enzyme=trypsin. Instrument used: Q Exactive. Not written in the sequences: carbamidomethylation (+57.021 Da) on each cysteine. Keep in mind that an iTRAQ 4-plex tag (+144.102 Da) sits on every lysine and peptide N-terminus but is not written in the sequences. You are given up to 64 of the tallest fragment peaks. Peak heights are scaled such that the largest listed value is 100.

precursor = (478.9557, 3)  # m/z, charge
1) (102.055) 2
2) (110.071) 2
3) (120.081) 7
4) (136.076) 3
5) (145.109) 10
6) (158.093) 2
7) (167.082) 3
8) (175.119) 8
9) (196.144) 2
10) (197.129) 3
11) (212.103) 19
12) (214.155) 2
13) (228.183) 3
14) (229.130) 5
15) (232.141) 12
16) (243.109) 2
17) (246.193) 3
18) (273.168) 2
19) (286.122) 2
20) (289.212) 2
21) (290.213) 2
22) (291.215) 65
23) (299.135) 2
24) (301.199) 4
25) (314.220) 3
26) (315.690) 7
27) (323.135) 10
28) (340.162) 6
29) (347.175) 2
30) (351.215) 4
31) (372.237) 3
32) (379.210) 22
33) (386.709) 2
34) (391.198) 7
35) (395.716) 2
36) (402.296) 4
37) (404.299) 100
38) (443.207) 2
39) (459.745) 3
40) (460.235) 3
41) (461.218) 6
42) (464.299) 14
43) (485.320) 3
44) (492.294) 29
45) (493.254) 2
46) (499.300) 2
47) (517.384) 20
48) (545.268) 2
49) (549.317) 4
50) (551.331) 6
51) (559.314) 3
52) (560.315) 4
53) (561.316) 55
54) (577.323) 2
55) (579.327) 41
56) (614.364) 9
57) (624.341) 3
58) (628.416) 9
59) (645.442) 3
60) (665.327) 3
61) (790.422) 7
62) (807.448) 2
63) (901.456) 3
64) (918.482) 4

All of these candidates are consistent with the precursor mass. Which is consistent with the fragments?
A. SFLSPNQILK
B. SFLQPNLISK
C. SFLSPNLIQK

Answer: A
The matched b and y ions number 10 for A, 4 for B and 7 for C.

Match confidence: 99%
Identified fragments: 291.215 [y1]; 404.299 [y2]; 517.384 [y3]; 645.442 [y4]; 232.141 [b1]; 379.210 [b2]; 492.294 [b3]; 579.327 [b4]; 790.422 [b6]; 918.482 [b7]; 628.416 [y4-NH3]; 561.316 [b4-H2O]; 901.456 [b7-NH3]; 351.215 [a2]; 464.299 [a3]; 551.331 [a4]; 212.103 [int. PN]; 243.109 [int. NQ]; 299.135 [int. SPN]; 340.162 [int. PNQ]; 120.081 [immonium F]; 145.109 [intact tag]